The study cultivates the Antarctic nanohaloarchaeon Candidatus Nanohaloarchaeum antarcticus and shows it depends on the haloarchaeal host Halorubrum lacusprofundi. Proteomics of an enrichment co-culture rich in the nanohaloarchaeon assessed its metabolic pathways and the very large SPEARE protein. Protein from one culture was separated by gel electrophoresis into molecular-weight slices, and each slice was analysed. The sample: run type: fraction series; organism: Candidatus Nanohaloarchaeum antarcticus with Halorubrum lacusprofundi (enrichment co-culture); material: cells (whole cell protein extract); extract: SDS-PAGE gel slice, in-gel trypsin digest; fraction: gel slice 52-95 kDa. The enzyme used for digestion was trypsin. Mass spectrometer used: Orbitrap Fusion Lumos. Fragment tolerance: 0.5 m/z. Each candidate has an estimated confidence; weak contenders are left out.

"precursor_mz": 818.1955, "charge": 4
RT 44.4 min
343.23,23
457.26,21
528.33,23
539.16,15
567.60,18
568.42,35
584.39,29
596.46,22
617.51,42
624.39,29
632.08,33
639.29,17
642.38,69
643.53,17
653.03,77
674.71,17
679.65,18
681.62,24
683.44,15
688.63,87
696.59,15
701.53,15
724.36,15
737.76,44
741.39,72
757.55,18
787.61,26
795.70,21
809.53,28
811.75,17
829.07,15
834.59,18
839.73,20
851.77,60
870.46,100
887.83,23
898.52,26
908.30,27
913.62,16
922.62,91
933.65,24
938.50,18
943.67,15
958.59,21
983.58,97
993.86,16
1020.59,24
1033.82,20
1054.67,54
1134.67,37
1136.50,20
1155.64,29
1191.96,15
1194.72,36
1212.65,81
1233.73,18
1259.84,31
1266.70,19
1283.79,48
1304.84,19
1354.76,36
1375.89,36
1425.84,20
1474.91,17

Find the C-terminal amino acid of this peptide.
Arginine, i.e. R.

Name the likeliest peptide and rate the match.
IINSRPGIAPDVAAVVEAAAAAGTAIEVNANPAR
Estimated confidence: 99%

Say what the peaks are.
343.23 (y3+) | 457.26 (y4+) | 528.33 (y5+) | 642.38 (y6+) | 741.39 (y7+) | 870.46 (y8+) | 983.58 (y9+) | 1054.67 (y10+) | 1155.64 (y11+) | 1212.65 (y12+) | 1283.79 (y13+) | 1354.76 (y14+) | 1425.84 (y15+) | 898.52 (y19++) | 584.39 (b5+) | 922.62 (b9+) | 1134.67 (b11+) | 1233.73 (b12+) | 617.51 (b12++) | 1304.84 (b13+) | 653.03 (b13++) | 1375.89 (b14+) | 688.63 (b14++) | 1474.91 (b15+) | 787.61 (b16++) | 887.83 (b18++) | 958.59 (b20++) | 624.39 (y6-H2O+) | 1194.72 (y12-H2O+) | 834.59 (b8-NH3+) | 1020.59 (b22-H2O++) | 1266.70 (y27++ or y13-NH3+) | 643.53 (y6+ isotope)

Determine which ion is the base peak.
m/z 870.46 is assigned as y8+, that is, the last 8 residues (EVNANPAR), charge 1+.

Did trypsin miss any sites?
There are none.

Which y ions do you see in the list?
y3, y4, y5, y6, y7, y8, y9, y10, y11, y12, y13, y14, y15 and y19.

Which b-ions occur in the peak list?
b5, b9, b11, b12, b13, b14, b15, b16, b18 and b20.